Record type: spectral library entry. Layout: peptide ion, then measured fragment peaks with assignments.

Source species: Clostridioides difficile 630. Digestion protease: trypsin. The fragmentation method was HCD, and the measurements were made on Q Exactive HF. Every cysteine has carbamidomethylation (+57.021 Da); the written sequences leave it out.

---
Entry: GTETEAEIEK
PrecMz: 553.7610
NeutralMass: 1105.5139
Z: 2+
mz_array: [102.0555,107.2160,110.0719,113.0713,120.0814,129.1025,130.0866,131.0814,133.0436,136.0760,140.0715,141.0658,141.1026,147.1129,159.0768,173.1287,175.1193,185.0930,195.0756,201.0879,203.1025,211.8303,212.1040,213.0875,221.0840,223.0827,225.0435,231.0987,239.0970,240.0960,240.1349,241.0933,242.1155,246.1803,250.1204,253.1306,258.1456,270.1095,276.1567,294.1488,294.1833,330.1293,342.1295,389.2397,413.1688,431.1787,464.2817,490.3035,500.2768,518.2842,536.2612,544.7630,560.2201,566.2229,589.3199,633.3320,700.3623,718.3636,729.2867,819.4115,828.3724,930.4412,948.4525]
intensity_array: [692,44,92,376,324,1000,401,492,100,465,67,604,82,630,463,105,101,103,68,83,107,179,71,232,69,83,75,117,53,85,68,68,91,66,69,102,294,267,285,69,84,75,57,342,99,96,61,265,70,266,82,111,59,59,611,87,106,554,75,832,70,270,405]
assignment: ["immonium E",null,null,null,null,"y1-H2O","y1-NH3","a2",null,null,null,"b2-H2O",null,"y1","b2",null,null,null,null,"int. EA","int. TE-CO",null,null,"int. TE-H2O",null,null,null,"int. TE",null,null,null,null,null,null,null,null,"y2-H2O","b3-H2O","y2",null,null,"int. EAE",null,"y3",null,"int. ETEA",null,null,"y4-H2O","y4",null,"precursor-H2O^2",null,null,"y5",null,null,"y6",null,"y7",null,"y8-H2O","y8"]
Match confidence: 90%

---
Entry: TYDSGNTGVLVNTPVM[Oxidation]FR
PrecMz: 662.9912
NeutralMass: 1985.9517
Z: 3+
mz_array: [120.0813,129.1024,136.0759,141.1026,169.0972,175.1191,185.1652,201.1243,213.1598,214.1185,216.0980,229.1192,237.1235,251.1031,265.1177,270.1813,272.1237,279.0977,305.9808,328.1858,333.1761,336.1205,346.1759,347.1605,364.1872,369.1401,385.2097,392.1817,394.1248,407.1927,433.1360,451.1464,463.2527,486.1956,500.2338,504.2102,505.1915,532.2038,536.2352,550.2142,564.2279,568.2944,601.3445,614.2449,618.2794,635.3043,665.3447,702.3978,766.3890,779.2896,796.3028,798.4199,799.4099,816.4363,862.4332,863.4143,878.3591,880.4353,895.3770,915.5075,961.4971,979.5007,1010.5806,1092.5859]
intensity_array: [75,106,691,50,368,91,618,159,352,83,122,206,1000,196,133,108,293,818,84,139,149,202,89,93,86,80,159,499,202,132,123,641,82,83,131,281,202,273,153,541,278,90,483,87,190,101,531,93,176,100,73,137,118,475,144,135,140,425,131,126,85,107,81,80]
assignment: ["immonium F",null,"immonium Y",null,null,"y1",null,null,null,null,null,null,"a2",null,"b2","int. GVL",null,null,null,null,"y5^2",null,null,null,null,null,null,null,null,null,null,null,null,null,null,null,null,null,null,null,null,"y4","y5-CH4SO",null,null,null,"y5","y6-CH4SO","y6","b8-NH3","b8",null,null,"y7-CH4SO","y7-H2O","y7-NH3","b9-NH3","y7","b9","y8-CH4SO","y8-H2O","y8",null,"y9"]
Match confidence: 99%

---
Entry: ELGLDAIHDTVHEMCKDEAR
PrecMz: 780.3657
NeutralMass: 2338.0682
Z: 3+
mz_array: [101.0714,102.0555,110.0719,120.0816,129.0664,129.1028,130.0867,133.0432,136.0760,143.1180,147.1131,171.1129,175.1189,185.1654,187.1444,197.1289,215.1395,225.1251,231.1129,243.1358,246.1568,254.1494,259.1088,262.1407,286.1401,300.1568,305.9967,334.1409,357.1767,367.2358,375.1992,388.1534,458.1719,510.2649,588.2486,618.3175,688.3104,699.6559,727.8477,745.8228,746.3392,774.3643,778.3575,814.3519,847.4122,848.4163,870.8932,876.4064,906.4164,909.3901,963.9247,1010.4786,1011.4799,1020.4393,1038.4427,1039.4315,1048.9821,1091.4893,1093.6250,1146.5837,1175.4913,1190.5580,1274.5784,1375.6134]
intensity_array: [56,186,303,70,111,394,141,176,348,145,183,103,129,117,934,244,1000,253,198,56,276,133,141,182,185,200,114,138,141,59,180,68,63,220,229,141,73,174,258,204,70,264,225,795,176,267,321,63,242,323,488,66,179,62,307,66,614,66,225,58,339,114,101,167]
assignment: [null,"a1","immonium H",null,null,null,null,"immonium C(cam)",null,"int. LG-CO",null,"int. LG","y1",null,null,null,"a2","b2-H2O",null,"b2","y2",null,null,null,"int. GLD","b3",null,null,"int. GLDA",null,"y3",null,null,"b5-H2O","y9^2","y5","y11^2","y18^3",null,"y12^2",null,"precursor-H2O^3","y6","y13^2",null,null,"y14^2",null,"y15^2","y7","y16^2",null,"y17-H2O^2","y8-H2O","y8",null,"y18^2",null,null,"b11-H2O","y9",null,"y10","y11"]
Match confidence: 99%

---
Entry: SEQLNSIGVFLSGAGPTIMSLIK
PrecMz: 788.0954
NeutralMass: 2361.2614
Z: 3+
mz_array: [101.0715,120.0810,124.6931,129.1028,132.8791,147.1146,168.8526,233.1639,269.1611,305.9817,345.1403,460.3155,475.2013,475.8144,500.9876,558.6150,578.9014,591.3509,704.4307,720.1150,805.4852,902.5363,928.4824,959.5620,990.3058,1087.6226,1174.6550,1175.6410]
intensity_array: [113,1000,82,133,84,88,91,99,91,513,215,172,105,95,103,103,89,153,126,119,105,494,123,456,99,192,217,187]
assignment: ["immonium Q","immonium F",null,"y1-H2O",null,"y1",null,null,null,null,"b3","y4",null,null,null,null,null,"y5","y6",null,"y7","y8","b9","y9",null,"y11","y12",null]
Match confidence: 99%

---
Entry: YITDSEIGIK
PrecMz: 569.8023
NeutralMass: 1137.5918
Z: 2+
mz_array: [101.0714,119.0499,120.0815,129.1027,130.0863,136.0637,136.0759,143.1181,147.1130,175.1199,183.1496,199.1803,211.1443,211.3381,215.1394,217.0829,227.1387,249.1600,260.1968,272.1602,277.1548,283.1377,300.1567,301.1874,317.2191,330.1668,332.1075,378.2024,387.1886,415.1478,419.7264,430.3032,433.1574,499.2652,502.2156,518.2519,528.2354,546.2428,559.2531,559.3488,561.3016,567.2381,585.2531,597.4071,603.2617,628.2996,646.3753,668.4449,688.3555,698.3357,716.3473,741.3947,761.4063,762.3925,781.5366,818.4249,838.4424,844.4435,862.4517,872.4366,895.5767,912.4564,967.4871,975.5354]
intensity_array: [21,35,14,103,35,13,1000,347,89,17,59,11,16,22,15,22,11,882,15,91,81,11,44,13,163,11,12,11,38,50,17,125,58,46,13,14,15,14,12,13,17,12,66,13,60,67,164,21,12,34,15,18,113,12,35,17,309,41,708,19,49,12,15,62]
assignment: [null,null,null,"y1-H2O","y1-NH3",null,"immonium Y",null,"y1",null,null,null,null,null,"int. IT","int. TD",null,"a2","y2",null,"b2",null,"int. EIG",null,"y3","int. ITD","int. DSE","b3","int. SEIG",null,null,"y4","int. TDSE",null,null,null,null,null,null,"y5",null,null,null,null,null,null,"y6",null,null,null,null,null,"y7",null,null,null,null,"y8-H2O","y8",null,null,null,null,"y9"]
Match confidence: 99%